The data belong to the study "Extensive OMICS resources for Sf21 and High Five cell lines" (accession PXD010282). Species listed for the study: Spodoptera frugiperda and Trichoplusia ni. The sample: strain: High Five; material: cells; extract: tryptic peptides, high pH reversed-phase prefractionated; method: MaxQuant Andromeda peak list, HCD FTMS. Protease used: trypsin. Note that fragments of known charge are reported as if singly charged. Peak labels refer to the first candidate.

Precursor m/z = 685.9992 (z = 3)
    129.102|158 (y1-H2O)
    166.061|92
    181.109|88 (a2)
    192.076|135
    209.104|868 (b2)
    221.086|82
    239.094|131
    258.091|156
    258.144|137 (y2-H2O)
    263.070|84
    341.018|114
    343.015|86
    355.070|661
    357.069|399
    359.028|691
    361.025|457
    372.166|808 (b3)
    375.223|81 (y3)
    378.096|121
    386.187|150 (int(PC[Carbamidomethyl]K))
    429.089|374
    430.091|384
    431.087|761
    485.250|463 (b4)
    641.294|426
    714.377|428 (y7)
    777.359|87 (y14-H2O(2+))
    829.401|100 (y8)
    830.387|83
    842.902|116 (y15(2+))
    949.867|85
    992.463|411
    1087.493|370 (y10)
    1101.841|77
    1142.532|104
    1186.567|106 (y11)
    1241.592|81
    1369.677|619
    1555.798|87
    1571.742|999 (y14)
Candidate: AHYIPC[Carbamidomethyl]KVEEDGPANVEK - probable, 90%
Mods: carbamidomethylation on C6
Formula: C89H138N24O30S
Calculated monoisotopic mass: 2054.9731 Da
Matched intensity: 43%
Cleavages seen: 8 of 17
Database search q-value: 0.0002
Protein match: Ribonuclease H2 subunit C (LOC113508881, A0A7E5X5H5)
Taxon: Trichoplusia ni
Neutral mass: 2054.976 Da
Residues whose order the peaks leave open: A1-H2, P5-K7, G12-N15, V16-K18